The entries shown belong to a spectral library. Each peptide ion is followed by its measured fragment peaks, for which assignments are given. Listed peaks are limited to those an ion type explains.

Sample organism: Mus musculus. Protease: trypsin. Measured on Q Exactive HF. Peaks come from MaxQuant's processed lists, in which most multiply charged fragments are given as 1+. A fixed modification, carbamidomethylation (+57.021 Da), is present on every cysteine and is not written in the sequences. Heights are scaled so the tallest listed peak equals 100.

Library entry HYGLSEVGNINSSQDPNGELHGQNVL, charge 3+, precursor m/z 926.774
200.139=7 [int(NI-CO)] 201.123=12 [int(LS)] 202.081=15 [int(NS)]
212.102=7 [int(PN)] 214.118=9 [int(NV)] 228.134=11 [int(NI)]
229.118=13 [int(EV)] 244.092=15 [int(QD)] 273.134=17 [a2]
301.130=48 [b2] 331.123=10 [int(SQD)] 399.199=11 [int(GNIN)]
443.241=8 [a4] 471.233=25 [b4] 558.270=11 [b5]
648.313=15 [int(PNGELH)] 650.324=7 [y6-NH3] 667.354=24 [y6]
669.303=10 [b6-H2O] 687.307=55 [b6] 780.436=11 [y7]
786.375=57 [b7] 843.394=28 [b8] 929.442=11 [a9]
957.440=100 [b9] 966.499=20 [y9] 1046.499=43 [y20(2+)]
1070.520=44 [b10] 1160.574=21 [y11-NH3] 1177.598=63 [y11]
1184.569=23 [b11] 1271.601=12 [b12] 1292.619=11 [y12]
1601.696=10 [b15]
Probability correct: 98%

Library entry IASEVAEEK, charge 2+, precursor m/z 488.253
72.081=5 [V immonium] 84.044=2 [E-H2O immonium] 84.081=7 [K-NH3 immonium]
86.096=100 [L/I immonium] 102.055=3 [E immonium] 129.102=11 [y1-H2O]
130.086=2 [y1-NH3] 147.112=5 [y1] 157.133=30 [a2]
185.128=16 [b2] 189.087=3 [int(SE-CO)] 199.070=2 [int(SE-H2O)]
201.087=3 [int(AE)] 217.082=5 [int(SE)] 258.144=5 [y2-H2O]
276.154=5 [y2] 298.138=2 [int(SEV-H2O)] 316.149=2 [int(SEV)]
387.186=8 [y3-H2O] 476.234=6 [y4] 575.302=5 [y5]
791.379=6 [y7] 862.411=2 [y8]
Probability correct: 99%